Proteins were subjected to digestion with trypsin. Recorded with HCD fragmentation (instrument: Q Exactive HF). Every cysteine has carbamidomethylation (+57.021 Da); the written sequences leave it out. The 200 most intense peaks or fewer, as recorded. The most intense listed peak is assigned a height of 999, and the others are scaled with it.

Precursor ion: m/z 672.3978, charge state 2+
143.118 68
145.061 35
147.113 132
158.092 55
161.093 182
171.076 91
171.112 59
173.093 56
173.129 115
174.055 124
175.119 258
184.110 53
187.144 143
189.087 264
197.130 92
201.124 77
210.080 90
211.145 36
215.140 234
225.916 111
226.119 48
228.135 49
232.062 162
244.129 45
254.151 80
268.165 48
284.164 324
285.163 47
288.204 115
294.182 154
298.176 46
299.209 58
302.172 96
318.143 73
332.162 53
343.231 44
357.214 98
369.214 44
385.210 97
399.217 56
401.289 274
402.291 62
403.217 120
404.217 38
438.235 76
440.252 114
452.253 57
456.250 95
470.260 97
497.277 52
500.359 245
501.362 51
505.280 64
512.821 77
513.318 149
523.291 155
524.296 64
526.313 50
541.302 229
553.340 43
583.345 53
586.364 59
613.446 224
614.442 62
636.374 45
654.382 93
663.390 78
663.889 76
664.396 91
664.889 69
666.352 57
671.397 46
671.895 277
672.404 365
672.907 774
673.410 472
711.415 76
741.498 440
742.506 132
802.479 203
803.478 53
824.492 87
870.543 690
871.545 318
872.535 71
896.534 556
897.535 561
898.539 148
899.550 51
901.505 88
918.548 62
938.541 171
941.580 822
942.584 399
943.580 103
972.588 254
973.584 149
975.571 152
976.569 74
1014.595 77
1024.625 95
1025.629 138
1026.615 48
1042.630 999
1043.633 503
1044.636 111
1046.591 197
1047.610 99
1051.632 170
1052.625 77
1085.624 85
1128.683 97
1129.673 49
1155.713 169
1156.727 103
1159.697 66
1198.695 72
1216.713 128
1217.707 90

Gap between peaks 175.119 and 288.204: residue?
Observed 113.085, residue mass 113.084, matched to leucine or isoleucine (L/I).

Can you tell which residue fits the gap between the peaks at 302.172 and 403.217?
The difference is 101.045, which corresponds to threonine (T), residue mass 101.048.

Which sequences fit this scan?
TSLTAEQLVLLR, confident

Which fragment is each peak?
158.092  y1-NH3
161.093  a2
171.076  b2-H2O
173.093  int. TA
173.129  int. SL-CO
175.119  y1
187.144  int. LT-CO
189.087  b2
197.130  int. LT-H2O
201.124  int. SL
215.140  int. LT
284.164  b3-H2O
288.204  y2
302.172  b3
385.210  b4-H2O
401.289  y3
402.291  y3 isotope
403.217  b4
404.217  b4 isotope
456.250  b5-H2O
470.260  int. EQLV
500.359  y4
501.362  y4 isotope
613.446  y5
663.390  prec-H2O 2+
663.889  prec-H2O 2+ isotope
664.396  prec-H2O 2+ 2nd isotope
672.404  prec 2+
741.498  y6
742.506  y6 isotope
870.543  y7
871.545  y7 isotope
941.580  y8
942.584  y8 isotope
943.580  y8 2nd isotope
1024.625  y9-H2O
1042.630  y9
1043.633  y9 isotope
1044.636  y9 2nd isotope
1155.713  y10